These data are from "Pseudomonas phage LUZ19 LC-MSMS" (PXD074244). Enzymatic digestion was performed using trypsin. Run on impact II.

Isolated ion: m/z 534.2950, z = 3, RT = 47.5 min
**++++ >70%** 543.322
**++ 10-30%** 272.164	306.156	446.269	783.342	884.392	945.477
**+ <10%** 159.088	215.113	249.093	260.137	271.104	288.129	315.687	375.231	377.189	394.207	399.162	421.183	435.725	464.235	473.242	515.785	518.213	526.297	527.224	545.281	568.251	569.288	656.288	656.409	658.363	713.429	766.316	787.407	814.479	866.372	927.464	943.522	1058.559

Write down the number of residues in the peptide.
Residue count: 15.

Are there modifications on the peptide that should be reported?
Yes. Modification entry: cyclisation to pyroglutamate on the N-terminus.

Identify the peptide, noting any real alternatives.
1. [Gln->pyro-Glu]-QHKPAIETGLPALSR | secure, 99%

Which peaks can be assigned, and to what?
375.231: y3, 446.269: y4, 543.322: y5, 272.164: y5(2+), 656.409: y6, 713.429: y7, 814.479: y8, 943.522: y9, 249.093: b2, 377.189: b3, 545.281: b5, 658.363: b6, 787.407: b7, 394.207: b7(2+), 945.477: b9, 473.242: b9(2+), 1058.559: b10, 526.297: y5-NH3, 435.725: b8-H2O(2+), 927.464: b9-H2O, 464.235: b9-H2O(2+), 569.288: int(PAIETG)

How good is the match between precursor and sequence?
From the calculated m/z, 534.2984, an error of -6.3 ppm follows.

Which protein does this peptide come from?
Head-tail connector protein (gp30, A9J7B4), residues 407 to 421.